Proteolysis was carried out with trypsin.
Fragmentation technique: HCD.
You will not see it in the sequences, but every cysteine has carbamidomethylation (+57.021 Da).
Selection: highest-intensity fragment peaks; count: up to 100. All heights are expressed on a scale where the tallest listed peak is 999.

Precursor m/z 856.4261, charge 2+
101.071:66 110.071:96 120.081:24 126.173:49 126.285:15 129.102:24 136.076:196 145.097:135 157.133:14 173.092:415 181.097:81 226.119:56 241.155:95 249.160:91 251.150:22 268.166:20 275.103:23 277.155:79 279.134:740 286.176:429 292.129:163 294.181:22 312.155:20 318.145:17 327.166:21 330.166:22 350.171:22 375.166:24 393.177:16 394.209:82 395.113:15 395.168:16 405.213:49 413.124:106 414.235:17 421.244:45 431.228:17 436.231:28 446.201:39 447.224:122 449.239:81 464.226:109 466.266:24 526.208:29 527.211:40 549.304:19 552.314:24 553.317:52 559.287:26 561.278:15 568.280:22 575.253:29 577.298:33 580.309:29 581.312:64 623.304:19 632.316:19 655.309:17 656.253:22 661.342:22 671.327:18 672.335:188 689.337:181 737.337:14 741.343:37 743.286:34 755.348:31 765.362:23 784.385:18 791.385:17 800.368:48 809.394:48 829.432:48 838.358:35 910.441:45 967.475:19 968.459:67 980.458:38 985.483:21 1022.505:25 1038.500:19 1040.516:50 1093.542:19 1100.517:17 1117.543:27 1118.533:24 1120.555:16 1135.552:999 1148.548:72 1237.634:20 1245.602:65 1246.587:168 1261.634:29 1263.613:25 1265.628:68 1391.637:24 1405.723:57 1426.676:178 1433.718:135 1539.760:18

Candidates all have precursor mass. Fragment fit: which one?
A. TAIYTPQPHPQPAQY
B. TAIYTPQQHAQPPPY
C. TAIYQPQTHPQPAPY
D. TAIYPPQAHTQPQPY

Choose C, TAIYQPQTHPQPAPY. Matched fragment ions of the b and y series: 7 for A, 12 for B, 20 for C and 9 for D.

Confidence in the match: near certain
Labelled peaks: 101.071 = imm Q; 110.071 = imm H; 136.076 = imm Y; 145.097 = a2; 173.092 = b2; 226.119 = int(QP); 249.160 = int(IY-CO); 268.166 = b3-H2O; 277.155 = int(IY); 279.134 = y2; 286.176 = b3; 292.129 = int(YQ); 327.166 = int(PQT); 350.171 = y3; 394.209 = int(PQPA); 405.213 = int(IYQ); 421.244 = a4; 431.228 = b4-H2O; 447.224 = y4; 449.239 = b4; 464.226 = int(PQTH); 549.304 = a5; 559.287 = b5-H2O; 561.278 = int(PQTHP); 568.280 = y10++; 577.298 = b5; 623.304 = y11-H2O++; 632.316 = y11++; 655.309 = y6-NH3; 672.335 = y6; 689.337 = int(PQTHPQ); 809.394 = y7; 910.441 = y8; 1022.505 = b9-H2O; 1038.500 = y9; 1040.516 = b9; 1117.543 = y10-H2O; 1118.533 = y10-NH3; 1135.552 = y10; 1237.634 = a11; 1245.602 = y11-H2O; 1246.587 = y11-NH3; 1263.613 = y11; 1265.628 = b11; 1405.723 = a13; 1426.676 = y12; 1433.718 = b13; 1539.760 = y13